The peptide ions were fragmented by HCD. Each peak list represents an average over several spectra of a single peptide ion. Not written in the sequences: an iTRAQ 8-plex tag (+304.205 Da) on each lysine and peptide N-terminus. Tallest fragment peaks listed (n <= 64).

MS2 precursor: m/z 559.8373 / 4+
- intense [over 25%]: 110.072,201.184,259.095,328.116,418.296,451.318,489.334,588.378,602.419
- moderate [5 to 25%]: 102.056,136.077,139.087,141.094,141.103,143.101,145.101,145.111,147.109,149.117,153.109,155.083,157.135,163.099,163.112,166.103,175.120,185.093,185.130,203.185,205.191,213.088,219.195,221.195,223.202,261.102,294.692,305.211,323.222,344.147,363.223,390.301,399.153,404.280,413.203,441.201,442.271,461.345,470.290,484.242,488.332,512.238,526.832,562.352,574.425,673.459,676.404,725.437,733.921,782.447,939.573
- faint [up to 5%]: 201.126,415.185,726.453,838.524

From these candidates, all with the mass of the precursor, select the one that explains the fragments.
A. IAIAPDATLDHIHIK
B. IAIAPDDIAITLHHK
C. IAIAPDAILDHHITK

The answer is B, IAIAPDDIAITLHHK.

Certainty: 99%
Assignments: imm(H) 110.072; int AI-CO 157.135; int PD-CO 185.093; int AI 185.130; int PD 213.088; y(2)++ 294.692; tag ion 305.211; int PDD 328.116; int DDI 344.147; y(3)++ 363.223; a(1) 390.301; int APDD 399.153; int DDIA 415.185; b(1) 418.296; int PDDI 441.201; y(1) 451.318; a(2) 461.345; y(5)++ 470.290; b(2) 489.334; int PDDIA 512.238; y(6)++ 526.832; y(7)++ 562.352; a(3) 574.425; y(2) 588.378; b(3) 602.419; b(4) 673.459; y(9)++ 676.404; y(3) 725.437; y(3) 13C 726.453; y(10)++ 733.921; y(11)++ 782.447; y(4) 838.524; y(5) 939.573